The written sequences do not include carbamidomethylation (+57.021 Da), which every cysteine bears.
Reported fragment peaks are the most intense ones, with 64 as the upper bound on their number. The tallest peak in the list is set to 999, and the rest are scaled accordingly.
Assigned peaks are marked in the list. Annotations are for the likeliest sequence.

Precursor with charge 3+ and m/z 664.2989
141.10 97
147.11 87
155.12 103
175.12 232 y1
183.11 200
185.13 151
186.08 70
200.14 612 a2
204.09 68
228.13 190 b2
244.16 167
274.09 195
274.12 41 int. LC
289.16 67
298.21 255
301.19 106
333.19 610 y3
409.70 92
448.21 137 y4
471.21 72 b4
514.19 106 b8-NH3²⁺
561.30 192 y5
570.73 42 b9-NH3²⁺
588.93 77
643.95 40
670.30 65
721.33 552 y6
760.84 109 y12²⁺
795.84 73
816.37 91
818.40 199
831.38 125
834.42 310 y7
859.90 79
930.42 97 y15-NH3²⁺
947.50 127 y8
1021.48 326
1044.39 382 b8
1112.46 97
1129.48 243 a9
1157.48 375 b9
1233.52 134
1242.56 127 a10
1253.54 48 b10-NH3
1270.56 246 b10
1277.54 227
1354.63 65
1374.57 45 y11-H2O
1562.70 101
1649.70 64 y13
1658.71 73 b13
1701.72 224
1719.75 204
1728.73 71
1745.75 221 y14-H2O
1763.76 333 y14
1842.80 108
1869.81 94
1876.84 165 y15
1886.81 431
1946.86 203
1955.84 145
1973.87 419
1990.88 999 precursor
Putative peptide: NLNEKDYELLCLDGTR plus a calcium ion in place of two protons (+37.947 Da), site not determined
Reliability: 90%
Protein match: Serotransferrin (TF, P02787)
Location: 572-587
Protein's organism: Homo sapiens

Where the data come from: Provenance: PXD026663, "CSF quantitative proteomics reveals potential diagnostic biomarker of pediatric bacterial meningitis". The sample comes from Homo sapiens. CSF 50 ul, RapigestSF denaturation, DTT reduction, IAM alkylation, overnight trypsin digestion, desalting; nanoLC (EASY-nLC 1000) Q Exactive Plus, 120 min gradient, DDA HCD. Sample conditions: material: cerebrospinal fluid. The digest was prepared with trypsin. Where isotope peaks gave a fragment's charge, it was converted to its singly charged m/z.